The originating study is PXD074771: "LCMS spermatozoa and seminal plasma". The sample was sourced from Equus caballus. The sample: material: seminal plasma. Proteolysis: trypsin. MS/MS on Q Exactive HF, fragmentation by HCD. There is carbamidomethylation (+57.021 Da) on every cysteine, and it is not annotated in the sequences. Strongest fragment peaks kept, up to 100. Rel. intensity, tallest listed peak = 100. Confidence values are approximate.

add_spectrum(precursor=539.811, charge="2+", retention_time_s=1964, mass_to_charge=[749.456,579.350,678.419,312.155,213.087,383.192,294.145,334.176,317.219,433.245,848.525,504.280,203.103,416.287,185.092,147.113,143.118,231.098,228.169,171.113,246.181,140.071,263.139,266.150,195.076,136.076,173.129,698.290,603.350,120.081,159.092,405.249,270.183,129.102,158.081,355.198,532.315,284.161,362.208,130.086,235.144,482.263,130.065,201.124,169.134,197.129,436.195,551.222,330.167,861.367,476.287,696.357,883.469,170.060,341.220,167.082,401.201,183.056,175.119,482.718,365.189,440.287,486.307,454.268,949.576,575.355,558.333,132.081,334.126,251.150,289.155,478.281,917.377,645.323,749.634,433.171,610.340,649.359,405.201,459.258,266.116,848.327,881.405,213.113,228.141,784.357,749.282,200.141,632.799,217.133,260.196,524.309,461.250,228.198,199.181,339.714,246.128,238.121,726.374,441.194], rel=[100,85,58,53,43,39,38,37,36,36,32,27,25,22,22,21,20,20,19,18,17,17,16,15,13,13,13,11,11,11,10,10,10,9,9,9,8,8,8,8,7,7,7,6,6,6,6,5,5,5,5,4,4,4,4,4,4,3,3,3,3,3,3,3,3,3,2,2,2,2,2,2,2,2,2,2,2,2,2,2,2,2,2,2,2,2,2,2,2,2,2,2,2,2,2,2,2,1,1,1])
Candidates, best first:
1) ETVAVYVAVK [confident, 99%]
Mods: none
Calculated mass: 1077.6070 Da
Backbone bonds with an ion: 9 of 9
Protein: Polymeric immunoglobulin receptor (PIGR, A0A9L0T780)
Protein positions: 656-665
Precursor neutral mass: 1077.607 Da
Peak identities:
- y1-H2O, 129.102
- y1-NH3, 130.086
- imm(Y), 136.076
- int. VA-CO, 143.118
- y1, 147.113
- int. VA, 171.113
- int. TV-CO, 173.129
- int. TV, 201.124
- a2, 203.103
- b2-H2O, 213.087
- y2-H2O, 228.169
- b2, 231.098
- int. VY-CO, 235.144
- y2, 246.181
- int. VY, 263.139
- int. VAV, 270.183
- b3-H2O, 312.155
- y3, 317.219
- b3, 330.167
- int. AVY, 334.176
- y6++, 339.714
- int. VYV, 362.208
- b4-H2O, 383.192
- b4, 401.201
- y4, 416.287
- int. VAVY, 433.245
- b5-H2O, 482.263
- y5, 579.350
- b6-H2O, 645.323
- y6, 678.419
- y7, 749.456
- y8, 848.525
- y9, 949.576